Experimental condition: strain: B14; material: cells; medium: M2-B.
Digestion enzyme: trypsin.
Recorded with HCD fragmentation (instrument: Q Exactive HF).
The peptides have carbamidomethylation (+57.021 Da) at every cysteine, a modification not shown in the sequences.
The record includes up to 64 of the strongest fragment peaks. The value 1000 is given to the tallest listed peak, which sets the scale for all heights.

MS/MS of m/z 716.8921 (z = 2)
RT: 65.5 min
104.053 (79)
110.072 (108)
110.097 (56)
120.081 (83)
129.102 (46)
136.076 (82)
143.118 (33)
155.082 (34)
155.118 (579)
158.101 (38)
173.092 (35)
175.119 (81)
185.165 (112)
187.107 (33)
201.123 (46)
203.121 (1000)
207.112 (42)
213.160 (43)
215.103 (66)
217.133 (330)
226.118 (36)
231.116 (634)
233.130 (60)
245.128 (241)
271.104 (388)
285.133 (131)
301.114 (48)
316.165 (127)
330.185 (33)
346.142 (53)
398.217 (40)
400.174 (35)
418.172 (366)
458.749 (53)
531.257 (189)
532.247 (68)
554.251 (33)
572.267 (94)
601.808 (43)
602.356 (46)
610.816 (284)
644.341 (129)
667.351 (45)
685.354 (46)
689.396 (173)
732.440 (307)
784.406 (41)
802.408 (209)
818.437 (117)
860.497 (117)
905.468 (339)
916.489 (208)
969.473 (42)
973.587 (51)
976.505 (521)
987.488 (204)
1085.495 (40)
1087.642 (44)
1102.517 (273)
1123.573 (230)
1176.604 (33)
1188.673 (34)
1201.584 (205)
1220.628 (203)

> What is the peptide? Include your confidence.
  VLPFASESSQLVR, probability 99%

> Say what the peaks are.
120.081 -> immonium F, 175.119 -> y1, 185.165 -> a2, 213.160 -> b2, 316.165 -> PFA internal, 601.808 -> y11-H2O++, 602.356 -> y5, 610.816 -> y11++, 689.396 -> y6, 818.437 -> y7, 905.468 -> y8, 976.505 -> y9, 1123.573 -> y10, 1220.628 -> y11
Looks chimeric with: VMVDGQSALIFHD/2 at m/z 716.35, with 231.116 -> b2, 271.104 -> y2, 330.185 -> b3, 418.172 -> y3, 531.257 -> y4, 644.341 -> y5, 802.408 -> y7, 987.488 -> y9, 1102.517 -> y10, 1201.584 -> y11